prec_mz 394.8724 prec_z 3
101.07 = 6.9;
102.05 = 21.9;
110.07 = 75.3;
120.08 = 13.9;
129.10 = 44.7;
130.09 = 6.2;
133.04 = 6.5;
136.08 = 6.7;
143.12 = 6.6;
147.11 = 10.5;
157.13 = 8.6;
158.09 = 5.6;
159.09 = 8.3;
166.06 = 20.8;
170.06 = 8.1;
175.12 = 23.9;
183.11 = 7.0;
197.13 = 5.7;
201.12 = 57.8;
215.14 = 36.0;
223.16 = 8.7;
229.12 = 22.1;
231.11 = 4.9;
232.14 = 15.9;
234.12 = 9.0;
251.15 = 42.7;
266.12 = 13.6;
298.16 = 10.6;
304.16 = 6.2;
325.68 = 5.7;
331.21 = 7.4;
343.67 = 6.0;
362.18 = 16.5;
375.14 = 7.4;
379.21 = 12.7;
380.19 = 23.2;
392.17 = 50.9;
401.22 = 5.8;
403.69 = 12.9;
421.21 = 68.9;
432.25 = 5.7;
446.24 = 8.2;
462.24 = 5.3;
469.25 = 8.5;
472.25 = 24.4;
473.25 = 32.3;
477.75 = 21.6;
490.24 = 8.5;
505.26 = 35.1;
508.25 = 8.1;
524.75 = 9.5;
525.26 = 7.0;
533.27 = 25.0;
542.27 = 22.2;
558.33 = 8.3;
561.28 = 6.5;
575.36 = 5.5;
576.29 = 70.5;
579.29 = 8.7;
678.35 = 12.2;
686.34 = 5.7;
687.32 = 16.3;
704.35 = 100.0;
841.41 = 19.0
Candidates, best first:
- VEIHQALC[Carbamidomethyl]GR: 0.99
Precursor error: -1.8 ppm | Matched intensity: 68% | Backbone bonds with an ion: 9 of 9 | Order not fixed by the main ion series: none
What each peak is: Q immonium 101.07 | E immonium 102.05 | H immonium 110.07 | C(cam) immonium 133.04 | y1-NH3+ 158.09 | y1+ 175.12 | a2+ 201.12 | internal IH-CO 223.16 | b2+ 229.12 | y2+ 232.14 | internal IH 251.15 | internal HQ 266.12 | b5++ 304.16 | internal EIH-H2O 362.18 | y3-NH3+ 375.14 | internal IHQ 379.21 | internal EIH 380.19 | y3+ 392.17 | y7++ 421.21 | y8++ 477.75 | y4+ 505.26 | internal EIHQ 508.25 | y9-H2O++ 533.27 | y9++ 542.27 | y5+ 576.29 | b6+ 678.35 | y6-NH3+ 687.32 | y6+ 704.35 | y7+ 841.41

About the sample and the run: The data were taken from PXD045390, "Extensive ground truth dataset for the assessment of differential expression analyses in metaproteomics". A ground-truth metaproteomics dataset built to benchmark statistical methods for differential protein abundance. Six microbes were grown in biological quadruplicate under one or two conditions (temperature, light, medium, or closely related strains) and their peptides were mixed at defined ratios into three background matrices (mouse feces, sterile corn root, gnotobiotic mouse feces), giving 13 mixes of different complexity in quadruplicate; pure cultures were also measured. Proteins were digested with trypsin. Precursors were fragmented using HCD; instrument: Orbitrap Exploris 480.